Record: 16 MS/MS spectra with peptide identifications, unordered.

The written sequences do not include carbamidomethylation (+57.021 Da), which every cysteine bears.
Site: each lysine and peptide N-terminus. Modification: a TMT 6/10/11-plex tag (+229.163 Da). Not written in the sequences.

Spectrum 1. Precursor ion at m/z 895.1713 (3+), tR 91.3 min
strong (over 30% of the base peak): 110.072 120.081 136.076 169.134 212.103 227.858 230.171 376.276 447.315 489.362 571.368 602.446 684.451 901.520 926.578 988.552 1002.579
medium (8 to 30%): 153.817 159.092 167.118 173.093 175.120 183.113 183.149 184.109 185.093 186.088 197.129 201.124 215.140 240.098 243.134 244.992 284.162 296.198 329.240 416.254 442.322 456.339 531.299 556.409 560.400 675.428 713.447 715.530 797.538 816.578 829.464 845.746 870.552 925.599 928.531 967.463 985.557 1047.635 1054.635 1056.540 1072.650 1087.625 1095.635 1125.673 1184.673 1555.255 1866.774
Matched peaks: 376.276 = y(1); 447.315 = y(2); 560.400 = y(3); 675.428 = y(4); 901.520 = y(6); 988.552 = y(7); 1087.625 = y(8); 1184.673 = y(9); 329.240 = b(1); 442.322 = b(2); 571.368 = b(3); 684.451 = b(4); 797.538 = b(5); 926.578 = b(6); 1054.635 = b(7); 1125.673 = b(8); 284.162 = PVS internal; 136.076 = immonium Y; 230.171 = whole tag
Potential peptides:
1) VLELIEQAYPNPVSPEDLAK (prob. 99%)
Modifications: only the fixed ones
Theoretical neutral mass: 2682.4886 Da
Protein match: Uncharacterized protein, isoform G (Dmel\CG12065, A0A6H2EDG9)
Residues the ladder does not order: Y9-N11, P15-E16

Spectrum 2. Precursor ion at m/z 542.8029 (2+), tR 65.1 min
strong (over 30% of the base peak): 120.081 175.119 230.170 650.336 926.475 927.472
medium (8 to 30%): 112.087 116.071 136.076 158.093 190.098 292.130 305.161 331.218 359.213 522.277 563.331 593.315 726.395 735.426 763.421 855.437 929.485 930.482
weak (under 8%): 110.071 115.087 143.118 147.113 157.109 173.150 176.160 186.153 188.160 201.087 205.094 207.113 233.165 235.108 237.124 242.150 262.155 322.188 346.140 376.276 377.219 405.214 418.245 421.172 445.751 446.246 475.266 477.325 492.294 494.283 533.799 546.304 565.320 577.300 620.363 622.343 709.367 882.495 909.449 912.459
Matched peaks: 175.119 = y(1); 322.188 = y(2); 492.294 = y(4); 563.331 = y(5); 726.395 = y(6); 359.213 = b(1); 522.277 = b(2); 593.315 = b(3); 650.336 = b(4); 763.421 = b(5); 157.109 = y(1)-H2O; 158.093 = y(1)-NH3; 305.161 = y(2)-NH3; 418.245 = y(3)-NH3; 475.266 = y(4)-NH3; 546.304 = y(5)-NH3; 709.367 = y(6)-NH3; 331.218 = a(1); 494.283 = a(2); 565.320 = a(3); 622.343 = a(4); 735.426 = a(5); 533.799 = prec-H2O++; 207.113 = YA-CO internal; 235.108 = YA internal; 242.150 = AGI internal; 292.130 = YAG internal; 405.214 = YAGI internal; 112.087 = immonium R-NH3; 120.081 = immonium F; 136.076 = immonium Y; 230.170 = whole tag
Potential peptides:
1) EYAGIFR (prob. 99%)
Modifications: only the fixed ones
Theoretical neutral mass: 1083.5916 Da
Protein match: Large ribosomal subunit protein uL3m (mRpL3, Q9VXQ0)
Residues the ladder does not order: none

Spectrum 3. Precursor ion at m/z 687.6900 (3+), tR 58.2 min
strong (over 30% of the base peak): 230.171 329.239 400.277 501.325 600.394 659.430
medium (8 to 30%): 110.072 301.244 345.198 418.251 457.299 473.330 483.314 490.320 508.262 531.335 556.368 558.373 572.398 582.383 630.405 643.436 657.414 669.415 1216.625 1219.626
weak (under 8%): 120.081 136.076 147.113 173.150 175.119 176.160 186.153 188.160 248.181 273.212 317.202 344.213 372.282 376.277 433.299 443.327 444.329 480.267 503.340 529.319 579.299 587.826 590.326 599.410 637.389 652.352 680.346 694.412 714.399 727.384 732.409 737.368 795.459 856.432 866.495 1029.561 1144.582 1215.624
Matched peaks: 175.119 = y(1); 590.326 = y(5); 727.384 = y(6); 856.432 = y(7); 344.213 = b(1); 732.409 = b(5); 714.399 = b(5)-H2O; 110.072 = immonium H; 120.081 = immonium F; 230.171 = whole tag
Potential peptides:
1) NSTLSTPFQEHSLTNR (prob. 90%)
Modifications: only the fixed ones
Theoretical neutral mass: 2060.0490 Da
Residues the ladder does not order: S2-S5, T6-Q9, S12-N15

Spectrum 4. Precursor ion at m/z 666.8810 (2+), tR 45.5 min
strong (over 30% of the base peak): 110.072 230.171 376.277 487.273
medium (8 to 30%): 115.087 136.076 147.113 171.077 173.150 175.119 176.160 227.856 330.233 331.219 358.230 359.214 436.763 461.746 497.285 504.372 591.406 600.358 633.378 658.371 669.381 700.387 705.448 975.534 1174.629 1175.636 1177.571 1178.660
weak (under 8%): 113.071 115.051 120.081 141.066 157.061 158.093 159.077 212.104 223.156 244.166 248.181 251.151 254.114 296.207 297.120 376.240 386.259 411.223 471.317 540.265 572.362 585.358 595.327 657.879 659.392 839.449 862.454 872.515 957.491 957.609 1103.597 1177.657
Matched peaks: 376.277 = y(1); 633.378 = y(3); 862.454 = y(5); 975.534 = y(6); 358.230 = b(1); 471.317 = b(2); 585.358 = b(3); 700.387 = b(4); 957.491 = b(6); 330.233 = a(1); 657.879 = prec-H2O++; 658.371 = prec-NH3++; 230.171 = whole tag
Potential peptides:
1) QLNDQEK (prob. 98%)
Modifications: only the fixed ones
Theoretical neutral mass: 1331.7451 Da
Protein match: Transport and Golgi organization protein 1 (Tango1, Q9VMA7)
Residues the ladder does not order: Q5-E6

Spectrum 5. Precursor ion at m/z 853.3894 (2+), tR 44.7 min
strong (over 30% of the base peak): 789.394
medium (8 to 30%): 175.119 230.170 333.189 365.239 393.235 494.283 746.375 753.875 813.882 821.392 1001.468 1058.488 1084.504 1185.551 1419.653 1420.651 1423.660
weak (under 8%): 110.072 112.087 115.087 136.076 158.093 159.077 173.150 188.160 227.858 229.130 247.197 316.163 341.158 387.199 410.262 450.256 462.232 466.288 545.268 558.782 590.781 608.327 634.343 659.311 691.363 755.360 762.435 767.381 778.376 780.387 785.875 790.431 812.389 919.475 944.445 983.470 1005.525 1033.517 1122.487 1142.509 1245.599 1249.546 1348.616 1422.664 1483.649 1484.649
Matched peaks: 175.119 = y(1); 333.189 = y(3); 462.232 = y(4); 393.235 = b(1); 494.283 = b(2); 755.360 = b(5); 983.470 = b(7); 158.093 = y(1)-NH3; 229.130 = y(2)-NH3; 316.163 = y(3)-NH3; 545.268 = y(5)-CH4SO; 659.311 = y(6)-CH4SO; 944.445 = y(9)-CH4SO; 1001.468 = y(10)-CH4SO; 1249.546 = y(12)-CH4SO; 634.343 = b(4)-CH4SO; 691.363 = b(5)-CH4SO; 790.431 = b(6)-CH4SO; 919.475 = b(7)-CH4SO; 1033.517 = b(8)-CH4SO; 365.239 = a(1); 466.288 = a(2); 821.392 = prec-CH4SO++; 112.087 = immonium R-NH3; 136.076 = immonium Y; 230.170 = whole tag
Potential peptides:
1) YTM[+15.9949]GGVENM[+15.9949]ESAR (prob. 99%)
Modifications: oxidation on M3 and oxidation on M9
Theoretical neutral mass: 1704.7650 Da
Residues the ladder does not order: M3-G5, V6-E7, N8-M9, S11-A12

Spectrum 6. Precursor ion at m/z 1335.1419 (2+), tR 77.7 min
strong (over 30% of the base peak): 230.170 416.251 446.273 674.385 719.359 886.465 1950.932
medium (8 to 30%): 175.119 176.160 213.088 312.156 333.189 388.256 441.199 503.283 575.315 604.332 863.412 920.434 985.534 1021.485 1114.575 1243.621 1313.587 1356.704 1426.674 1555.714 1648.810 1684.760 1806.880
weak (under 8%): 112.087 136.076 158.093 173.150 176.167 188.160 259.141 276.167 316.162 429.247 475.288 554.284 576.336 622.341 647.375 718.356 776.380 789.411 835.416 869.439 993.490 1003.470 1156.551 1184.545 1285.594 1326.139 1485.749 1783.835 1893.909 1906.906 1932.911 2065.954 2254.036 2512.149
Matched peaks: 175.119 = y(1); 276.167 = y(2); 333.189 = y(3); 446.273 = y(4); 575.315 = y(5); 674.385 = y(6); 789.411 = y(7); 886.465 = y(8); 985.534 = y(9); 1114.575 = y(10); 1243.621 = y(11); 1356.704 = y(12); 1485.749 = y(13); 1648.810 = y(14); 1806.880 = y(16); 1893.909 = y(17); 1950.932 = y(18); 2065.954 = y(19); 2254.036 = y(21); 416.251 = b(1); 503.283 = b(2); 604.332 = b(3); 719.359 = b(4); 776.380 = b(5); 863.412 = b(6); 920.434 = b(7); 1021.485 = b(8); 1184.545 = b(9); 1313.587 = b(10); 1426.674 = b(11); 1555.714 = b(12); 1684.760 = b(13); 1783.835 = b(14); 158.093 = y(1)-NH3; 259.141 = y(2)-NH3; 316.162 = y(3)-NH3; 429.247 = y(4)-NH3; 869.439 = y(8)-NH3; 1932.911 = y(18)-H2O; 1003.470 = b(8)-H2O; 388.256 = a(1); 475.288 = a(2); 576.336 = a(3); 835.416 = a(6); 993.490 = a(8); 1156.551 = a(9); 1285.594 = a(10); 1326.139 = prec-H2O++; 213.088 = PD internal; 312.156 = VPD internal; 441.199 = EVPD internal; 554.284 = PDVEL internal; 112.087 = immonium R-NH3; 136.076 = immonium Y; 230.170 = whole tag
Potential peptides:
1) WSTDGSGTYEIEEVPDVELGTR (prob. 99%)
Modifications: only the fixed ones
Theoretical neutral mass: 2668.2707 Da
Protein match: Heat shock protein 75 kDa, mitochondrial (Trap1, A1Z6L9)
Residues the ladder does not order: none

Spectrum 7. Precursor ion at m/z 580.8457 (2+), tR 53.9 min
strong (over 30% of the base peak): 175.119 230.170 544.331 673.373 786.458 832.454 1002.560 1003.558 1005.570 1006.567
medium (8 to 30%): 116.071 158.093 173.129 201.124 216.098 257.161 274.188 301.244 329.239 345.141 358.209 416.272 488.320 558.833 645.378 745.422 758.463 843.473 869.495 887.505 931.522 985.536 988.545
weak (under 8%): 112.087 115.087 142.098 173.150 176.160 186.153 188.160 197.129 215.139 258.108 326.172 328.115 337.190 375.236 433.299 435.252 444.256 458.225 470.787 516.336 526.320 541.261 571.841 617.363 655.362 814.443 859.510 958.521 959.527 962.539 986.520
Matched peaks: 175.119 = y(1); 274.188 = y(2); 375.236 = y(3); 488.320 = y(4); 617.363 = y(5); 745.422 = y(6); 832.454 = y(7); 329.239 = b(1); 416.272 = b(2); 544.331 = b(3); 673.373 = b(4); 786.458 = b(5); 887.505 = b(6); 158.093 = y(1)-NH3; 257.161 = y(2)-NH3; 358.209 = y(3)-NH3; 814.443 = y(7)-H2O; 526.320 = b(3)-H2O; 655.362 = b(4)-H2O; 869.495 = b(6)-H2O; 301.244 = a(1); 516.336 = a(3); 645.378 = a(4); 758.463 = a(5); 859.510 = a(6); 571.841 = prec-H2O++; 173.129 = TV-CO internal; 197.129 = LT-H2O internal; 201.124 = TV internal; 215.139 = LT internal; 216.098 = SQ internal; 258.108 = QE internal; 345.141 = SQE internal; 458.225 = SQEL internal; 112.087 = immonium R-NH3; 230.170 = whole tag
Potential peptides:
1) VSQELTVR (prob. 99%)
Modifications: only the fixed ones
Theoretical neutral mass: 1159.6764 Da
Protein match: Prohibitin 1 (Phb1, P24156)
Residues the ladder does not order: none

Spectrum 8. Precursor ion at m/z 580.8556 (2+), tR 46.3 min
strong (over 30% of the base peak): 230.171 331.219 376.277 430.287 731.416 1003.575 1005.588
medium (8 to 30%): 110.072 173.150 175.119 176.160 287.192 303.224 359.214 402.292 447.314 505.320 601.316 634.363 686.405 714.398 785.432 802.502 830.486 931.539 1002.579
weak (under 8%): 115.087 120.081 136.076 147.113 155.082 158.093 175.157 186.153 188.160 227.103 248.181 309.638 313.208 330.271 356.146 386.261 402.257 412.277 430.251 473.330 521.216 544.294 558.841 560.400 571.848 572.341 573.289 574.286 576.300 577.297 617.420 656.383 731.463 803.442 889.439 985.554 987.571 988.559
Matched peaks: 376.277 = y(1); 447.314 = y(2); 560.400 = y(3); 731.463 = y(5); 802.502 = y(6); 359.214 = b(1); 430.251 = b(2); 601.316 = b(4); 714.398 = b(5); 785.432 = b(6); 430.287 = y(2)-NH3; 331.219 = a(1); 402.257 = a(2); 686.405 = a(5); 571.848 = prec-H2O++; 572.341 = prec-NH3++; 230.171 = whole tag
Potential peptides:
1) EAGNLAK (prob. 85%)
2) EANGLAK (prob. 10%)
These differ by one swap of neighbours.
Modifications: only the fixed ones
Theoretical neutral mass: 1159.6967 Da
Protein match: CG15717-PA (CG15717, B4F5F8)
Residues the ladder does not order: G3-N4

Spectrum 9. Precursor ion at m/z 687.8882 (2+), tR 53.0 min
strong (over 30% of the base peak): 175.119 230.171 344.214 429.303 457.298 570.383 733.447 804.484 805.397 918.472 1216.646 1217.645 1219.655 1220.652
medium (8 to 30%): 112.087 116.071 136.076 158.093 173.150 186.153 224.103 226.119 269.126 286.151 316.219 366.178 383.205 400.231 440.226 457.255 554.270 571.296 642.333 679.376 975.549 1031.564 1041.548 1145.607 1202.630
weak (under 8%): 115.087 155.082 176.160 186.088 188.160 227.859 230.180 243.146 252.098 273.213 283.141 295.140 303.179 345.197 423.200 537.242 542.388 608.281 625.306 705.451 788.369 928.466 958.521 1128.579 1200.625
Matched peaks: 175.119 = y(1); 303.179 = y(2); 400.231 = y(3); 457.255 = y(4); 571.296 = y(5); 286.151 = y(5)++; 642.333 = y(6); 805.397 = y(7); 918.472 = y(8); 1031.564 = y(9); 344.214 = b(1); 457.298 = b(2); 570.383 = b(3); 733.447 = b(4); 804.484 = b(5); 975.549 = b(7); 158.093 = y(1)-NH3; 383.205 = y(3)-NH3; 440.226 = y(4)-NH3; 554.270 = y(5)-NH3; 625.306 = y(6)-NH3; 788.369 = y(7)-NH3; 958.521 = b(7)-NH3; 316.219 = a(1); 429.303 = a(2); 542.388 = a(3); 705.451 = a(4); 679.376 = prec-NH3++; 155.082 = GP internal; 186.088 = AN internal; 226.119 = PQ internal; 269.126 = NGP internal; 283.141 = GPQ internal; 112.087 = immonium R-NH3; 136.076 = immonium Y; 230.171 = whole tag
Potential peptides:
1) NIIYANGPQR (prob. 99%)
Modifications: only the fixed ones
Theoretical neutral mass: 1373.7618 Da
Protein match: Nuclear pore membrane glycoprotein 210 (Gp210, A1Z6H7)
Residues the ladder does not order: none

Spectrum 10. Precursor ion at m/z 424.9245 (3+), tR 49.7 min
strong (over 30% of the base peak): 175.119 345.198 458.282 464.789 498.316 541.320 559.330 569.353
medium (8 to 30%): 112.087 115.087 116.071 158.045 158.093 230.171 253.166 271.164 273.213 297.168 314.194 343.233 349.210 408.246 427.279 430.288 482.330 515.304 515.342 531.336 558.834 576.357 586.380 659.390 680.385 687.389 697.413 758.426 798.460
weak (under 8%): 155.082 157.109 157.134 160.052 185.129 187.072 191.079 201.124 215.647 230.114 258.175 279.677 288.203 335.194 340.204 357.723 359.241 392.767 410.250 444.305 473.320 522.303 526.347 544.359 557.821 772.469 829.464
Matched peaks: 175.119 = y(1); 444.305 = y(3); 515.342 = y(4); 258.175 = y(4)++; 586.380 = y(5); 357.723 = y(6)++; 408.246 = y(7)++; 464.789 = y(8)++; 345.198 = b(1); 458.282 = b(2); 559.330 = b(3); 687.389 = b(4); 758.426 = b(5); 829.464 = b(6); 157.109 = y(1)-H2O; 158.093 = y(1)-NH3; 314.194 = y(2)-NH3; 427.279 = y(3)-NH3; 498.316 = y(4)-NH3; 569.353 = y(5)-NH3; 697.413 = y(6)-NH3; 349.210 = y(6)-NH3++; 798.460 = y(7)-NH3; 541.320 = b(3)-H2O; 430.288 = a(2); 531.336 = a(3); 659.390 = a(4); 157.134 = AL-CO internal; 185.129 = AL internal; 230.114 = TQ internal; 112.087 = immonium R-NH3; 230.171 = whole tag
Potential peptides:
1) DLTQAALRR (prob. 99%)
Modifications: only the fixed ones
Theoretical neutral mass: 1271.7513 Da
Residues the ladder does not order: L7-R8

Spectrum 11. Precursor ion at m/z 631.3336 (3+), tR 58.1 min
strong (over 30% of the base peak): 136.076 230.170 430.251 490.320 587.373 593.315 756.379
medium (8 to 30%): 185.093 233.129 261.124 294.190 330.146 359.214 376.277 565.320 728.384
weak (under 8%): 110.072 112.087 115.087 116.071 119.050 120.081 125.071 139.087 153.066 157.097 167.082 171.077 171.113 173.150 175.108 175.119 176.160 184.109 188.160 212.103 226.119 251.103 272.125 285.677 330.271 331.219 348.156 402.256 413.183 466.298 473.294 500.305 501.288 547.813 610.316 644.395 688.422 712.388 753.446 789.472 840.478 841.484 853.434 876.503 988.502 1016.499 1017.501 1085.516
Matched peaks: 376.277 = y(1); 490.320 = y(2); 587.373 = y(3); 294.190 = y(3)++; 688.422 = y(4); 789.472 = y(5); 876.503 = y(6); 359.214 = b(1); 430.251 = b(2); 593.315 = b(3); 756.379 = b(4); 853.434 = b(5); 1016.499 = b(6); 473.294 = y(2)-NH3; 285.677 = y(3)-NH3++; 1085.516 = b(7)-H2O; 331.219 = a(1); 402.256 = a(2); 565.320 = a(3); 728.384 = a(4); 988.502 = a(6); 184.109 = PN-CO internal; 212.103 = PN internal; 233.129 = YP-CO internal; 251.103 = YS internal; 261.124 = YP internal; 330.146 = PYS-H2O internal; 348.156 = PYS internal; 136.076 = immonium Y; 230.170 = whole tag; 1017.501 = b(6) M+1
Potential peptides:
1) EAYYPYSTTPNK (prob. 99%)
Modifications: only the fixed ones
Theoretical neutral mass: 1890.9769 Da
Protein match: NADH dehydrogenase [ubiquinone] 1 alpha subcomplex subunit 12 (ND-B17.2, Q9VQD7)
Residues the ladder does not order: none

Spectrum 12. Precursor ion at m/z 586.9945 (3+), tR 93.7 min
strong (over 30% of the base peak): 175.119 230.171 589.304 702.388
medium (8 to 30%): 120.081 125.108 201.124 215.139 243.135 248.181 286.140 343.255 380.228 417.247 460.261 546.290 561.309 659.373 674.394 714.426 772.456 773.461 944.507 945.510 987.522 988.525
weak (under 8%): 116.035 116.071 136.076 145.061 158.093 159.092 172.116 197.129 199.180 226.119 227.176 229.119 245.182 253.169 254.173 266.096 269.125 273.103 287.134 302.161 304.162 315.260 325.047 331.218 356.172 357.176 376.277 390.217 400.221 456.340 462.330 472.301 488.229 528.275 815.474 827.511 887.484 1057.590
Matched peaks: 175.119 = y(1); 304.162 = y(2); 417.247 = y(3); 546.290 = y(4); 659.373 = y(5); 772.456 = y(6); 887.484 = y(7); 944.507 = y(8); 1057.590 = y(9); 331.218 = b(1); 460.261 = b(2); 589.304 = b(3); 702.388 = b(4); 815.474 = b(5); 987.522 = b(7); 158.093 = y(1)-NH3; 287.134 = y(2)-NH3; 400.221 = y(3)-NH3; 528.275 = y(4)-H2O; 561.309 = a(3); 674.394 = a(4); 199.180 = IL-CO internal; 201.124 = DL-CO internal; 215.139 = EI-CO internal; 227.176 = IL internal; 229.119 = DL internal; 243.135 = EI internal; 286.140 = LGD internal; 230.171 = whole tag; 945.510 = y(8) M+1; 988.525 = b(7) M+1
Potential peptides:
1) TEEILGDLLEIER (prob. 99%)
Modifications: only the fixed ones
Theoretical neutral mass: 1757.9614 Da
Protein match: Cleavage and polyadenylation specificity factor subunit 1 (Cpsf160, Q9V726)
Residues the ladder does not order: none

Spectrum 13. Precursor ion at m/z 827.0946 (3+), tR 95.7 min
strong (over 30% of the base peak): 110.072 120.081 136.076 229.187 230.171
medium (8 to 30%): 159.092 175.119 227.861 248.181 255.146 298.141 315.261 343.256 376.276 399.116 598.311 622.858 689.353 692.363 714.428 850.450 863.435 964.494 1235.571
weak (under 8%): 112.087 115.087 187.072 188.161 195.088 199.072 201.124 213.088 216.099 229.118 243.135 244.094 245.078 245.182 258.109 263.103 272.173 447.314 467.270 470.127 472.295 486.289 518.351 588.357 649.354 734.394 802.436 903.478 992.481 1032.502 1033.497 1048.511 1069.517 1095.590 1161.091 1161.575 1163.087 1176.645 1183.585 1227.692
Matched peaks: 175.119 = y(1); 272.173 = y(2); 622.858 = y(10)++; 343.256 = b(1); 734.394 = b(4); 863.435 = b(5); 992.481 = b(6); 1235.571 = b(8); 255.146 = y(2)-NH3; 1227.692 = y(10)-NH3; 315.261 = a(1); 112.087 = immonium R-NH3; 120.081 = immonium F; 230.171 = whole tag
Potential peptides:
1) LFEDEEQDLFRDLQSLPR (prob. 90%)
Modifications: only the fixed ones
Theoretical neutral mass: 2478.2594 Da
Protein match: AT21416p (Past1, Q8T8W3)
Residues the ladder does not order: F2-D4, Q7-D8, L9-L16

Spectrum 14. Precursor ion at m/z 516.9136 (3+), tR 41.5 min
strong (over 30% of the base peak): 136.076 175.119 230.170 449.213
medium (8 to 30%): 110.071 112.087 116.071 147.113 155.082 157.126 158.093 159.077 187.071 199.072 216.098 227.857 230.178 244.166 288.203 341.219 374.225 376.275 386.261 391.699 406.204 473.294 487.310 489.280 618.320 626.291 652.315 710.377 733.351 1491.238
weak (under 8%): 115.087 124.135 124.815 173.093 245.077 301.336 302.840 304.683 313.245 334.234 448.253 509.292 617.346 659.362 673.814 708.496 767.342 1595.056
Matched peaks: 175.119 = y(1); 406.204 = y(4); 626.291 = y(6); 391.699 = y(7)++; 449.213 = y(8)++; 374.225 = b(2); 652.315 = b(4); 767.342 = b(5); 158.093 = y(1)-NH3; 509.292 = a(3); 112.087 = immonium R-NH3; 136.076 = immonium Y; 230.170 = whole tag
Potential peptides:
1) SGYDDRGYGSSR (prob. 99%)
Modifications: only the fixed ones
Theoretical neutral mass: 1547.7167 Da
Residues the ladder does not order: S1-G2, Y3-D4, G7-Y8, G9-S11

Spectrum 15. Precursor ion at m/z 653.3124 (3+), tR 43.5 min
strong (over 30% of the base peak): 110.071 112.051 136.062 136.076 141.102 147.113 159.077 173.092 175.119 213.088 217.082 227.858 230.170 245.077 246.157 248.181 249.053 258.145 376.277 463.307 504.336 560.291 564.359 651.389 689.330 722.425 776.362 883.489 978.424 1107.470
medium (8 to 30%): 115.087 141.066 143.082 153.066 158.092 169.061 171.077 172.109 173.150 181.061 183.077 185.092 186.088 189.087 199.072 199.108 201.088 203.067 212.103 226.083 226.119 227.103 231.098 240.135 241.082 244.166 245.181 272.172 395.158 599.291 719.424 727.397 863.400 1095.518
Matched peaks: 376.277 = y(1); 463.307 = y(2); 564.359 = y(3); 651.389 = y(4); 722.425 = y(5); 560.291 = b(3); 689.330 = b(4); 776.362 = b(5); 863.400 = b(6); 978.424 = b(7); 1107.470 = b(8); 230.170 = whole tag
Potential peptides:
1) SDQESSDEEASTSK (prob. 99%)
Modifications: only the fixed ones
Theoretical neutral mass: 1956.9166 Da
Protein match: Deoxyribodipyrimidine photo-lyase (phr, Q24443)
Residues the ladder does not order: S1-Q3

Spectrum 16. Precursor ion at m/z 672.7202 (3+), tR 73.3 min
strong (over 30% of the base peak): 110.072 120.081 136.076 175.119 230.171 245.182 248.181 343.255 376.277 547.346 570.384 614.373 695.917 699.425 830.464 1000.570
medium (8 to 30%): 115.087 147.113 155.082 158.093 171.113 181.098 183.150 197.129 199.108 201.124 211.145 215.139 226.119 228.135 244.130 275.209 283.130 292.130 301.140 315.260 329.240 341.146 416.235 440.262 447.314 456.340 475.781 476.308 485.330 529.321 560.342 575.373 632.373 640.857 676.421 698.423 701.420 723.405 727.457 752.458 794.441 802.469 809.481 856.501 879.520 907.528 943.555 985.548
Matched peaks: 376.277 = y(1); 447.314 = y(2); 575.373 = y(3); 676.421 = y(4); 343.255 = b(1); 485.330 = b(3); 614.373 = b(4); 727.457 = b(5); 856.501 = b(6); 985.548 = b(7); 315.260 = a(1); 230.171 = whole tag
Potential peptides:
1) IAAELEEINQTQAK (prob. 99%)
Modifications: only the fixed ones
Theoretical neutral mass: 2015.1305 Da
Protein match: LD23875p (Dmel\CG10565, Q9VP77)
Residues the ladder does not order: I8-Q10

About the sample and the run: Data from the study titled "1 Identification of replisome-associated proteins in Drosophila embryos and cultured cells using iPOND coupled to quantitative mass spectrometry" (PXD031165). Organism: Drosophila melanogaster. Experimental condition: extract: iPOND streptavidin pull-down of EdU-labelled nascent chromatin; multiplexed conditions: EdU pulse and thymidine chase replicates. The protease used was trypsin. Fragmentation technique: HCD.